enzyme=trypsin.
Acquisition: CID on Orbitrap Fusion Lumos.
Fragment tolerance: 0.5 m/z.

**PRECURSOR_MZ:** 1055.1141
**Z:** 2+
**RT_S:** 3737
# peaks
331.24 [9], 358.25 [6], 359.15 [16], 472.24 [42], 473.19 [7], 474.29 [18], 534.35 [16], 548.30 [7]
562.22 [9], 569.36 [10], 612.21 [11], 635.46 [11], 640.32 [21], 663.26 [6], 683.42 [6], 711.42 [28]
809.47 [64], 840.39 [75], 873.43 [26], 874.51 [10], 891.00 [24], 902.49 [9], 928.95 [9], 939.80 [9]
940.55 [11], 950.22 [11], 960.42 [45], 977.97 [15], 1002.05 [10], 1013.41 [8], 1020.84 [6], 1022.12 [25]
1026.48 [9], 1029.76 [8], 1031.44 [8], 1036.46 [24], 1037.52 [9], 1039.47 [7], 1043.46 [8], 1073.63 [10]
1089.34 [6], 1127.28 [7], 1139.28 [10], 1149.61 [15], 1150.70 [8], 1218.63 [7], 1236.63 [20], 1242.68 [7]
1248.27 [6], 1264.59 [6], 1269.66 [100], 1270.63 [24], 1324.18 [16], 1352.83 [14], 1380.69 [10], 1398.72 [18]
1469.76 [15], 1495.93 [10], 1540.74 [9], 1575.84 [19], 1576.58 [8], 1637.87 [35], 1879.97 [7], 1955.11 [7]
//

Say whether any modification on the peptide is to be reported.
Yes, report a TMT 6/10/11-plex tag on the N-terminus and a TMT 6/10/11-plex tag on K16.

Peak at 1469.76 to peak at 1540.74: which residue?
Difference 70.98, in line with alanine (A) (residue mass 71.04).

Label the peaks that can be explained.
| m/z | ion |
|---|---|
| 331.24 | a1+ |
| 358.25 | y1-H2O+ |
| 359.15 | b1+ |
| 472.24 | b2+ |
| 473.19 | b2+ iso1 |
| 534.35 | y3+ |
| 569.36 | b3+ |
| 635.46 | y10++ |
| 640.32 | b4+ |
| 663.26 | y4+ |
| 683.42 | a5+ |
| 711.42 | b5+ |
| 840.39 | b6+ |
| 873.43 | y6+ |
| 874.51 | y6+ iso1 |
| 960.42 | y7+ |
| 1036.46 | b8+ |
| 1037.52 | b8+ iso1 |
| 1073.63 | y8+ |
| 1149.61 | b9+ |
| 1150.70 | b9+ iso1 |
| 1218.63 | b10-H2O+ |
| 1236.63 | b10+ |
| 1269.66 | y10+ |
| 1270.63 | y10+ iso1 |
| 1380.69 | y11-H2O+ |
| 1398.72 | y11+ |
| 1469.76 | y12+ |
| 1540.74 | y13+ |
| 1575.84 | b13+ |
| 1637.87 | y14+ |

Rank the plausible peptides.
(tmt)-ELPAAEPVLSPLEGTK(tmt) (confidence 0.99)

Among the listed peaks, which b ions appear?
b1, b2, b3, b4, b5, b6, b8, b9, b10 and b13.

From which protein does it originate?
Polymerase delta-interacting protein 3 (POLDIP3, Q9BY77), residues 266 to 281.

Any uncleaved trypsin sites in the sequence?
The peptide contains none.